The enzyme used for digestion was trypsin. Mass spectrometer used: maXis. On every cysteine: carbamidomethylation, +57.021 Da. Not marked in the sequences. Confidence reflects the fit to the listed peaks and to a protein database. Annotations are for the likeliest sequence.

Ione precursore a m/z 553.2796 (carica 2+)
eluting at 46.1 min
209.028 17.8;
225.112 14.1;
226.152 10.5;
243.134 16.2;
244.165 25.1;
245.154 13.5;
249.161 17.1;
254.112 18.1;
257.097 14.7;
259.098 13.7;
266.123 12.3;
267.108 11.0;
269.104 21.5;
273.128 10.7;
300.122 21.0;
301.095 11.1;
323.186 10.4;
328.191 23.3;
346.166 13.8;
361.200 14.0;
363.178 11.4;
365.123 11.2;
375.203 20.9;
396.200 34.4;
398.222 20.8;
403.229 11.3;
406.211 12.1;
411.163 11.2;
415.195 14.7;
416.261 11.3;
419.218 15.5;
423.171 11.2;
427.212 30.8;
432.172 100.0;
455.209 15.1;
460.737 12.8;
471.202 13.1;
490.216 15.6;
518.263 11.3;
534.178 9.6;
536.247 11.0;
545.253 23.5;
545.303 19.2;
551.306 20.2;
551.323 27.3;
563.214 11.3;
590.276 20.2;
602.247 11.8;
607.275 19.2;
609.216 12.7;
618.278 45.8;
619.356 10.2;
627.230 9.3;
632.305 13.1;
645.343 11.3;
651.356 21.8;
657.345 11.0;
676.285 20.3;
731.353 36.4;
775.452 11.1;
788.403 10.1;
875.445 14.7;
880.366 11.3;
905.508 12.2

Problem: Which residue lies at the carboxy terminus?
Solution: Lysine (K)

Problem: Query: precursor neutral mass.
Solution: With 1.00728 as the proton mass, (m/z − 1.00728) × 2 = 1104.545 Da.

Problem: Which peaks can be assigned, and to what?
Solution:
244.165	y(2) +PK
375.203	y(3) +M
651.356	y(5) +YL
788.403	y(6) +H
455.209	b(4)
618.278	b(5) +Y
731.353	b(6) +L
427.212	a(4)
590.276	a(5)

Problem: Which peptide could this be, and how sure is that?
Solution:
1. SVMHYLMPK, 0.98

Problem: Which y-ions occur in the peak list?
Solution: y2, y3, y5 and y6.

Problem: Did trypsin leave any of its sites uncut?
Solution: It has none.